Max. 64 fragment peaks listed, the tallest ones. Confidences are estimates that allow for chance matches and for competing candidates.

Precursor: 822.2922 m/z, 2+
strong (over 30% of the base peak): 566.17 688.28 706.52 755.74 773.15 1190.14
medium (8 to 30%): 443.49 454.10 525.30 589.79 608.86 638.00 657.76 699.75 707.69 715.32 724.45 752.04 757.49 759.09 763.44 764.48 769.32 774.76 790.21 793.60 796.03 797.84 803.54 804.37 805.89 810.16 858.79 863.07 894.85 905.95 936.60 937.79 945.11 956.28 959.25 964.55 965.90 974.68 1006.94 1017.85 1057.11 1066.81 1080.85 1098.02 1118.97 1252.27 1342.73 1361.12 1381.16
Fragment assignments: 956.28 (y7) | 1118.97 (y8) | 1190.14 (y9) | 454.10 (b5) | 525.30 (b6) | 688.28 (b7) | 1252.27 (b11) | 1381.16 (b12) | 773.15 (precursor-H3PO4²⁺)
Call: GLLGLAYDS[Phospho]S[Phospho]DEED 90%
PTMs: phosphorylation on S9 and phosphorylation on S10; Monoisotopic mass: 1642.5689 Da; Precursor mass error: +0.6 ppm; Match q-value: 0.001; Observed mass: 1642.570 Da

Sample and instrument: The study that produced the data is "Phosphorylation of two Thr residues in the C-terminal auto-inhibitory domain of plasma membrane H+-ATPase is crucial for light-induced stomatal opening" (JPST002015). organism=Arabidopsis thaliana. Experimental condition: material: guard cell protoplasts; extract: phosphopeptides (HAMMOC enrichment). The peptides come from proteins digested with trypsin. Acquired on LTQ Orbitrap. Low-resolution MS/MS; allow 0.5 m/z on fragment masses.